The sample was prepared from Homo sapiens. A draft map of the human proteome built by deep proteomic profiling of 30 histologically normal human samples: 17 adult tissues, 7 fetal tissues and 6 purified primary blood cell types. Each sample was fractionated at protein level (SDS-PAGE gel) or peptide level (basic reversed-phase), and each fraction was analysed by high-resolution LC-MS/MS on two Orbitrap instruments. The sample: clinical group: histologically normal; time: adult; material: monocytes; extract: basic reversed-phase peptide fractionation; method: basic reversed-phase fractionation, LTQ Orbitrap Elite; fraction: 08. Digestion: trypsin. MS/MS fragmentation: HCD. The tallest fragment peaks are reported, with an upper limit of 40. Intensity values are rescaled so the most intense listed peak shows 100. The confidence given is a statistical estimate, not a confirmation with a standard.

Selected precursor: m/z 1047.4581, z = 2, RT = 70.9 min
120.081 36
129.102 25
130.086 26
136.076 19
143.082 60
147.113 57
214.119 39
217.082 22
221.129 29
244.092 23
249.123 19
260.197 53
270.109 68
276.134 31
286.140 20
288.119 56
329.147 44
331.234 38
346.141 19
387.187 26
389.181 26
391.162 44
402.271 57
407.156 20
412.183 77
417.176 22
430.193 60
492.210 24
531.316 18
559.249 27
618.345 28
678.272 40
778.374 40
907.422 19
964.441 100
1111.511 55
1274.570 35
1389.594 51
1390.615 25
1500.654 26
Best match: [Carbamyl]-VADTFQDYFGEC[Carbamidomethyl]SEAAIK, 0.99
Modifications: carbamylation on the N-terminus and carbamidomethylation on C12
Calculated mass: 2092.9048 Da
Matched intensity: 86%
Bonds covered: 16 of 17
Annotation: y9 964.441; b4-H2O 412.183; internal ADT-H2O 270.109; b4 430.193; b1 143.082; y4 402.271; y1 147.113; internal ADT 288.119; y10 1111.511; y2 260.197; y12 1389.594; internal FQD 391.162; b3 329.147; y7 778.374; b2 214.119; y3 331.234; imm(F) 120.081; y11 1274.570; internal FQ 276.134; internal TF-CO 221.129; y6 618.345; b5-H2O 559.249; y1-NH3 130.086; y1-H2O 129.102; internal DTFQ 492.210; internal QD 244.092; internal DT 217.082; internal QDY 407.156; internal TF 249.123; y8 907.422; imm(Y) 136.076; y5 531.316